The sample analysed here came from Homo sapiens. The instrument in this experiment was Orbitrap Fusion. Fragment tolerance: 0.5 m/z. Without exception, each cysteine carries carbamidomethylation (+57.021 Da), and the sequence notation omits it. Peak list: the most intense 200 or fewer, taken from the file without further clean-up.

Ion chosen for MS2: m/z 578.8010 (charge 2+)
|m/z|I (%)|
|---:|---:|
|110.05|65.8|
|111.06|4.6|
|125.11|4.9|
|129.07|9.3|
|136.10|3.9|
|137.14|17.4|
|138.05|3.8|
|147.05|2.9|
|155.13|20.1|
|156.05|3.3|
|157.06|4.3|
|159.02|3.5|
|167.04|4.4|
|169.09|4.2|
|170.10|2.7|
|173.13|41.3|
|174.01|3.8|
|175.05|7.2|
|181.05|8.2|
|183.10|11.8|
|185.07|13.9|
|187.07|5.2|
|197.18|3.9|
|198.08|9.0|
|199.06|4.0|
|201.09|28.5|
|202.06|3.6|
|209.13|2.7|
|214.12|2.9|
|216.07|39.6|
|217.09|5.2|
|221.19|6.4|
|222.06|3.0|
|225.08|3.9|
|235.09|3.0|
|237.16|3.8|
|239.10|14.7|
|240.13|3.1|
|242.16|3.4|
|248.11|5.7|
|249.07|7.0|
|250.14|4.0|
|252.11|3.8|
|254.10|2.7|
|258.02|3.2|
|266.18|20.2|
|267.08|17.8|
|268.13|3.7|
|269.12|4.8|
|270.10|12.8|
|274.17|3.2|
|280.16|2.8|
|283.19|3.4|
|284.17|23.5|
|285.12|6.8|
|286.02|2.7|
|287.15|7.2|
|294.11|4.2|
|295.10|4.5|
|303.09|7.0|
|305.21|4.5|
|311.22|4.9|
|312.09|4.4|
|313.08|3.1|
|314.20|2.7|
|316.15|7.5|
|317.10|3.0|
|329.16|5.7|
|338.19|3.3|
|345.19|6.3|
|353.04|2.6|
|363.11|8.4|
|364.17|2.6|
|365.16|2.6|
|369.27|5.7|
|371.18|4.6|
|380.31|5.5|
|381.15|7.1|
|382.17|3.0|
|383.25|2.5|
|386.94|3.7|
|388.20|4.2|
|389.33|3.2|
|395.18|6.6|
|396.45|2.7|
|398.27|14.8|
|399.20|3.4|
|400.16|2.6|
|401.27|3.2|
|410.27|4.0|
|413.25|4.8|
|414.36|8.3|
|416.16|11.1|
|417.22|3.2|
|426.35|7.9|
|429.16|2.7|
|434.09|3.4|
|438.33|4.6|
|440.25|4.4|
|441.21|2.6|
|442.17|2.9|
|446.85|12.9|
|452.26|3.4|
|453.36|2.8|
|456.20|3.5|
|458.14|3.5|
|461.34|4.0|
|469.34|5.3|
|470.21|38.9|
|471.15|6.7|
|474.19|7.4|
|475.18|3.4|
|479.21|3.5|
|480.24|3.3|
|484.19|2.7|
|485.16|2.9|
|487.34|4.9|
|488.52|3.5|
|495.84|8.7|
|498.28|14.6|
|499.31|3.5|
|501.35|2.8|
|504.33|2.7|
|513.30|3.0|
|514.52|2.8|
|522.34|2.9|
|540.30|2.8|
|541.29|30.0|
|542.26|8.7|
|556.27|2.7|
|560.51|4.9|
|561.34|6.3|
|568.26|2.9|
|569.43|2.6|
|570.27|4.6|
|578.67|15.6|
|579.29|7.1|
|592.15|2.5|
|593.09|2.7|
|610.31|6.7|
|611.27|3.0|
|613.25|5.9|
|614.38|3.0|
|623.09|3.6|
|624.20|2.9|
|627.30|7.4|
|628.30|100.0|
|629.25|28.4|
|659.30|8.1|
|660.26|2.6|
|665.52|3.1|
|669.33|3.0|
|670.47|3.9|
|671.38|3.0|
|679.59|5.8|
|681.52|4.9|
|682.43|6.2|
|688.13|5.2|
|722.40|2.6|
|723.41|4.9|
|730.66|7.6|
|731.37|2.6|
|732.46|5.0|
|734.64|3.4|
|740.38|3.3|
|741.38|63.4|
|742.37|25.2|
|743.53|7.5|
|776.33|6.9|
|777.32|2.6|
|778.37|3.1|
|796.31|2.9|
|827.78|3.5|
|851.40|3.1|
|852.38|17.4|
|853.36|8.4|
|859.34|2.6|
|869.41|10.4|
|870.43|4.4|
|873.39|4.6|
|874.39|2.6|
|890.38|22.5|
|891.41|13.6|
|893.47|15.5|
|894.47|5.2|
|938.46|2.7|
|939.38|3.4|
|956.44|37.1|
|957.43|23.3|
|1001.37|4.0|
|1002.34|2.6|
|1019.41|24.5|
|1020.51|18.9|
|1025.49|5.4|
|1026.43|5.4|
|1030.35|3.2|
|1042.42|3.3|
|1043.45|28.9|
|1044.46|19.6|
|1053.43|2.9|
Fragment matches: 155.13 is y1 +K(+8), 284.17 is y2 +E, 413.25 is y3 +E, 470.21 is y4 +G, 541.29 is y5 +A, 628.30 is y6 +S, 741.38 is y7 +I, 869.41 is y8 +Q, 956.44 is y9 +S, 1043.45 is y10 +S, 201.09 is b2 +LS, 416.16 is b4 +SQ, 873.39 is b9, 137.14 is y1-H2O, 266.18 is y2-H2O, 610.31 is y6-H2O, 723.41 is y7-H2O, 851.40 is y8-H2O, 852.38 is y8-NH3, 938.46 is y9-H2O, 1025.49 is y10-H2O, 183.10 is b2-H2O, 270.10 is b3-H2O, 398.27 is b4-H2O, 669.33 is b7-H2O, 173.13 is a2, 388.20 is a4, 417.22 is b4 13C, 471.15 is y4 13C, 542.26 is y5 13C, 629.25 is y6 13C, 742.37 is y7 13C, 853.36 is y8-NH3 13C, 870.43 is y8 13C, 874.39 is b9 13C, 957.43 is y9 13C, 1044.46 is y10 13C
Peptide candidates:
- LSSQISAGEEK(+8) (99%)
Chemical formula: C41[13C]6H81N11[15N]2O20 | Precursor mass error: +1.0 ppm | Cleavages seen: 10 of 10 | From protein: Protein LYRIC (MTDH, Q86UE4) | Position in protein: 293-303 | Protein's organism: Homo sapiens